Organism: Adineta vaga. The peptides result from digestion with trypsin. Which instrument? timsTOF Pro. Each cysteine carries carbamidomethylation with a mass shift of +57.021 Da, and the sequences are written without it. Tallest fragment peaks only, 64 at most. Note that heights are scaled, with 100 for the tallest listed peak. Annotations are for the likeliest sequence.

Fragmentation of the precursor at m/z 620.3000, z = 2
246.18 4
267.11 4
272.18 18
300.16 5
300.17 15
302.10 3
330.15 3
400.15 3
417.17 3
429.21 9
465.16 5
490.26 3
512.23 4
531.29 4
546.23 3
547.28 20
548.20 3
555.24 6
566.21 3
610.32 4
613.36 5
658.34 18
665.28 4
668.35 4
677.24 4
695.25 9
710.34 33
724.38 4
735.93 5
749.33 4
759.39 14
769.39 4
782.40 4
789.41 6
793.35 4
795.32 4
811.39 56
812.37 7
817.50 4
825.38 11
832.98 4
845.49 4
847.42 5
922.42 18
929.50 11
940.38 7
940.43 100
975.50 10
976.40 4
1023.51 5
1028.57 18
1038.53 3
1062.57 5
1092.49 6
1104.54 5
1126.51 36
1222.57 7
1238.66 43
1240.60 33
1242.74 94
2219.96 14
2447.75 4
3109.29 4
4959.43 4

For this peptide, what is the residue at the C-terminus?
Lysine (K)

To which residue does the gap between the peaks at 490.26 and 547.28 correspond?
The residue matching the gap of 57.02 is glycine (G), residue mass 57.02.

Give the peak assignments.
[(246.18, "y2 +VK"), (490.26, "y4 +ED"), (547.28, "y5 +G"), (710.34, "y6 +Y"), (811.39, "y7 +T"), (940.43, "y8 +E"), (1126.51, "y9 +W"), (300.17, "b2 +LW"), (429.21, "b3 +E"), (922.42, "y8-H2O"), (555.24, "y9-NH3++"), (976.40, "b8-H2O"), (272.18, "a2"), (302.10, "internal GED"), (417.17, "internal WET"), (465.16, "internal YGED")]

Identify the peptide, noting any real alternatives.
LWETYGEDVK - 0.99